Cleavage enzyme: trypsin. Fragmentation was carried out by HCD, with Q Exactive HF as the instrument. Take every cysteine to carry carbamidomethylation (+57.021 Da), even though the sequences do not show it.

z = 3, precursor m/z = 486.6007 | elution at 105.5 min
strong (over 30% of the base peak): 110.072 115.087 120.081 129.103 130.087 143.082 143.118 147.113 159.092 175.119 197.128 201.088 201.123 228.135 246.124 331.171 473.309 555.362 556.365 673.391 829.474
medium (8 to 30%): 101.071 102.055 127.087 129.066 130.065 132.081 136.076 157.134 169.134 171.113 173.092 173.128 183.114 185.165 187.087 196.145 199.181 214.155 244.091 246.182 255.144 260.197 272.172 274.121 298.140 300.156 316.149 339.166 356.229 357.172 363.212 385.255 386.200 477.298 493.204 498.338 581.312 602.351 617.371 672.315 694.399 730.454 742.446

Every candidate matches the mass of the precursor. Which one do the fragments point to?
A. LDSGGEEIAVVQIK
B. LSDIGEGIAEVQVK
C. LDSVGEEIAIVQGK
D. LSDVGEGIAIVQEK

LSDIGEGIAEVQVK, candidate B.

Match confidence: confident, 99%
Labelled peaks: {"147.113": "y1", "673.391": "y6", "129.103": "y1-H2O", "201.123": "b2", "473.309": "y4", "130.087": "y1-NH3", "316.149": "b3", "602.351": "y5", "246.182": "y2", "102.055": "imm. E", "300.156": "int. IGE", "101.071": "imm. Q", "244.091": "int. GEG", "173.128": "a2", "672.315": "b7", "183.114": "b2-H2O", "298.140": "b3-H2O", "356.229": "y3-H2O"}